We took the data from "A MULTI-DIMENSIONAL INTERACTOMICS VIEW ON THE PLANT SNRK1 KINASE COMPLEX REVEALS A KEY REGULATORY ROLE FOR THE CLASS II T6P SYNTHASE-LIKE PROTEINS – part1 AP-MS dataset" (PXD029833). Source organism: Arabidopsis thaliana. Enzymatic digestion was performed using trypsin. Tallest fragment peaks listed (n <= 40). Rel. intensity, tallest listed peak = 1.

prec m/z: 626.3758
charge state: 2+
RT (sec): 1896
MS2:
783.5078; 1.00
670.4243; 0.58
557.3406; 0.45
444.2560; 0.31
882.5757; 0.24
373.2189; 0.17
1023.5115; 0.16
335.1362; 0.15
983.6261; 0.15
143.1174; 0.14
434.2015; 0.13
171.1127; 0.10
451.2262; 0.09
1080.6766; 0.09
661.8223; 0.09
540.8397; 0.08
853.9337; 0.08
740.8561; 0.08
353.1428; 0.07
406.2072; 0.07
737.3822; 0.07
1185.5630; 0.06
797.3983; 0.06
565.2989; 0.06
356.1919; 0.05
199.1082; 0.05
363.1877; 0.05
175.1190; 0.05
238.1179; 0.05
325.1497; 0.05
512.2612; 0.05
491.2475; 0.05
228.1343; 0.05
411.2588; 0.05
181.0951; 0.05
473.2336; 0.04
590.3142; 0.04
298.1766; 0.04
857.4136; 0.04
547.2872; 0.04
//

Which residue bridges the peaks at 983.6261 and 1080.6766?
The interval measures 97.0505 and matches proline (P), residue mass 97.0528.

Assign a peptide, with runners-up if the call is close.
NGPTVLILAPTR
Conf.: 99%
Not ruled out: -

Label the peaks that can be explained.
175.12: y1; 373.22: y3; 444.26: y4; 557.34: y5; 670.42: y6; 783.51: y7; 882.58: y8; 983.63: y9; 1080.68: y10; 540.84: y10 2+; 356.19: y3-NH3; 353.14: b4-NH3; 451.23: b5-H2O; 565.30: b6-NH3; 171.11: internal-PT-CO; 181.10: internal-PT-H2O; 199.11: internal-PT; 298.18: internal-PTV; 411.26: internal-PTVL

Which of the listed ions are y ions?
y1, y3, y4, y5, y6, y7, y8, y9 and y10.

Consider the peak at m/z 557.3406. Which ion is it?
m/z 557.3406 is labelled y5, which refers to the last 5 residues (LAPTR), charge 1+.

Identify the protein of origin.
DEAD-box ATP-dependent RNA helicase 40 (RH40, Q9SQV1), residues 506 to 517; number of other genes with the same peptide: 1.

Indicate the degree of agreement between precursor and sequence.
The error is +1.9 ppm, given a calculated m/z of 626.3746.